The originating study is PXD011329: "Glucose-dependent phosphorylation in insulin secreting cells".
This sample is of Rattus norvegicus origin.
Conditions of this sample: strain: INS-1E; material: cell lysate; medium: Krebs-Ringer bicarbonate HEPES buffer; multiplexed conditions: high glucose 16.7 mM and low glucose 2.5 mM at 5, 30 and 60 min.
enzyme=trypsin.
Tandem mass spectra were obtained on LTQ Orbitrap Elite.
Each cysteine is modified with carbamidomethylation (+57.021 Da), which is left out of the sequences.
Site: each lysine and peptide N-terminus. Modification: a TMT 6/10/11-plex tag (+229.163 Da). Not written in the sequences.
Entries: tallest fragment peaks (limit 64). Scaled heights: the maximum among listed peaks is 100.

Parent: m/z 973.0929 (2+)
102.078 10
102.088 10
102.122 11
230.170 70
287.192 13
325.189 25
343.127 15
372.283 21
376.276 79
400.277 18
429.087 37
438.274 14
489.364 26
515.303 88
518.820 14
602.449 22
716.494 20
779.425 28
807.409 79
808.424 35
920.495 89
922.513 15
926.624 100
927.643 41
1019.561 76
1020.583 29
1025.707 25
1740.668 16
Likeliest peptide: GIDYEIVPINLIK
Confidence in the match: confident
Modified residues: only the fixed ones
Formula: C86[13C]8H155N17[15N]2O24
Theoretical neutral mass: 1944.1701 Da
Bonds covered: 10 of 12
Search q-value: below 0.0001
Taxon: Rattus norvegicus
Neutral mass: 1944.171 Da
Fragment ions: 376.276 y1 | 489.364 y2 | 602.449 y3 | 716.494 y4 | 926.624 y6 | 1025.707 y7 | 287.192 b1 | 400.277 b2 | 515.303 b3 | 807.409 b5 | 920.495 b6 | 1019.561 b7 | 372.283 a2 | 325.189 internal PIN | 438.274 internal PINL | 230.170 intact tag